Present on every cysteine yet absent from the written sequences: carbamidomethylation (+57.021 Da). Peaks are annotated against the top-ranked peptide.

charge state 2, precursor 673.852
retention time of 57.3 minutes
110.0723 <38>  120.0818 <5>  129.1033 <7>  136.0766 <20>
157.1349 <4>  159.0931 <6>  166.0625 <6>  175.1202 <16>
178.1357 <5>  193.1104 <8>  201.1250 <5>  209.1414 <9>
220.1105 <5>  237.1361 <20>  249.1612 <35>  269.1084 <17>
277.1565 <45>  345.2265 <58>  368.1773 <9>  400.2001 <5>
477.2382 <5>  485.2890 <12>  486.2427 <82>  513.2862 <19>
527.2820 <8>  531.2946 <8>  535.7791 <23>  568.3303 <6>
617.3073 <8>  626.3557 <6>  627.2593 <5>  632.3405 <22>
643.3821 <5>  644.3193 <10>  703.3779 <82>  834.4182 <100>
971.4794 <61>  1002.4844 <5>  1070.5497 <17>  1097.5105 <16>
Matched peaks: {"imm. H": 110.0723, "imm. Y": 136.0766, "y1": 175.1202, "int(VH-28)": 209.1414, "int(VH)": 237.1361, "a2": 249.1612, "int(HM)": 269.1084, "b2": 277.1565, "y3": 345.2265, "int(VHM)": 368.1773, "int(YVH)": 400.2001, "y9-18^2": 477.2382, "a4": 485.2890, "y9^2": 486.2427, "b4": 513.2862, "y5": 531.2946, "y10^2": 535.7791, "y11^2": 617.3073, "y6": 632.3405, "y7": 703.3779, "y8": 834.4182, "y9": 971.4794, "b9": 1002.4844, "y10": 1070.5497}
Peptide matches: {"LYVHMATADGLR": "99%"}
Elemental formula: C59H95N17O17S | Calculated monoisotopic mass: 1345.6813 Da | Explained intensity: 87% | Protein match: Neutral alpha-glucosidase AB (GANAB, Q14697) | Protein positions: 577-588 | Protein's organism: Homo sapiens | Measured neutral mass: 1345.689 Da

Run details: Sample species: Homo sapiens. The fragments were produced by HCD.